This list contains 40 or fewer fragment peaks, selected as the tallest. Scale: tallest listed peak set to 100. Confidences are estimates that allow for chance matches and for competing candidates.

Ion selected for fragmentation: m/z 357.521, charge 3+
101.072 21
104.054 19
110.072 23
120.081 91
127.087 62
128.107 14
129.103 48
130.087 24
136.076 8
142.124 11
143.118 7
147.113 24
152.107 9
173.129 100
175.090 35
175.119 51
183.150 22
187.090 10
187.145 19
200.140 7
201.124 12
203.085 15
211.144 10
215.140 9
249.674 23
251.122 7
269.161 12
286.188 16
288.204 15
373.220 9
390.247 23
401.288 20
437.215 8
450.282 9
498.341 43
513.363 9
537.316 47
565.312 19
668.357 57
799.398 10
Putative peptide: TVAMMFSKR (near certain, 99%)
PTMs: none
Calculated mass: 1069.5413 Da
Bonds covered: 6 of 8
Protein's organism: Neurospora crassa
Observed mass: 1069.541 Da
Peak assignments: 104.054 imm(M), 120.081 imm(F), 173.129 a2+, 175.090 internal AM-CO, 175.119 y1+, 201.124 b2+, 203.085 internal AM, 269.161 y4++, 286.188 y2-NH3+, 373.220 y3-NH3+, 390.247 y3+, 537.316 y4+, 668.357 y5+, 799.398 y6+

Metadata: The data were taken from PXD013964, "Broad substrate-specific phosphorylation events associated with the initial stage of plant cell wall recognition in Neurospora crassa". organism=Neurospora crassa. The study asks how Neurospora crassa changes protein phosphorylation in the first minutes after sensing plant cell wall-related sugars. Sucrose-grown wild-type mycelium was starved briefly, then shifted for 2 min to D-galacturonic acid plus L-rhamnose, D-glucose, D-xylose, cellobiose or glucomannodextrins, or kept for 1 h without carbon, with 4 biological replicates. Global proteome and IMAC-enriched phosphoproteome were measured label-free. Experimental condition: strain: FGSC 2489; genotype: wild type; medium: Vogel's salts, pre-grown on 2% sucrose; treatment: cellobiose; dose: 0.5%; time: 2 minute. Digested with trypsin. Mass spectrometer: Q Exactive.